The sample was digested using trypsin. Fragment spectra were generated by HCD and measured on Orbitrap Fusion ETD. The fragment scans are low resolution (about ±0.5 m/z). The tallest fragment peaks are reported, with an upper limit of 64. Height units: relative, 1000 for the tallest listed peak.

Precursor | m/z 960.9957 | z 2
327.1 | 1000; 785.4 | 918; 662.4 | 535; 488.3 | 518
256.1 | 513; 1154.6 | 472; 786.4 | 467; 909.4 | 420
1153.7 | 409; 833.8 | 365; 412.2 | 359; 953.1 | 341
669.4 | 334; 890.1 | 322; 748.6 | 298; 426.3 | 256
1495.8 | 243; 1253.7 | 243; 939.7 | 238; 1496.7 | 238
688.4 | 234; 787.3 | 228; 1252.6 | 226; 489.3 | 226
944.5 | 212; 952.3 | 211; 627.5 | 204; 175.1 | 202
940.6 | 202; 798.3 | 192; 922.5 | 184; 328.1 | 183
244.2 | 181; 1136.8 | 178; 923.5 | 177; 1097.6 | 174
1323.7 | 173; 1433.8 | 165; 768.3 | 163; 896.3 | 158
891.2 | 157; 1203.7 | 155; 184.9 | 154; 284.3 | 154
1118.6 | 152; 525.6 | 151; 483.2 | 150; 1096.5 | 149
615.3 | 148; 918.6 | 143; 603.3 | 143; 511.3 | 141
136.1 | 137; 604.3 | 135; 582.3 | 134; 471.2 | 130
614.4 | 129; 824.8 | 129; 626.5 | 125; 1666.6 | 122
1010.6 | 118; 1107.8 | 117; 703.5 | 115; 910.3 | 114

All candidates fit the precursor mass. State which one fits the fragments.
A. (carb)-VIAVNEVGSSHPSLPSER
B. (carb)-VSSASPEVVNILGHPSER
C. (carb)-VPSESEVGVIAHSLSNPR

Which one? A, (carb)-VIAVNEVGSSHPSLPSER. Ion types: b and y; matched: 21 for A, 5 for B and 5 for C.

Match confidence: 0.85
Ions assigned:
175.1	y1+
256.1	b2+
327.1	b3+
426.3	b4+
471.2	y4-NH3+
488.3	y4+
489.3	y4+ isotope
669.4	b6+
688.4	y6+
748.6	y14++
768.3	b7+
785.4	y7+
786.4	y7+ isotope
798.3	y15++
833.8	y16++
890.1	y17++
922.5	y8+
952.3	p-H2O++
1096.5	y10+
1118.6	b11-H2O+
1153.7	y11+
1252.6	y12+
1433.8	b14+
1495.8	y14+
1496.7	y14+ isotope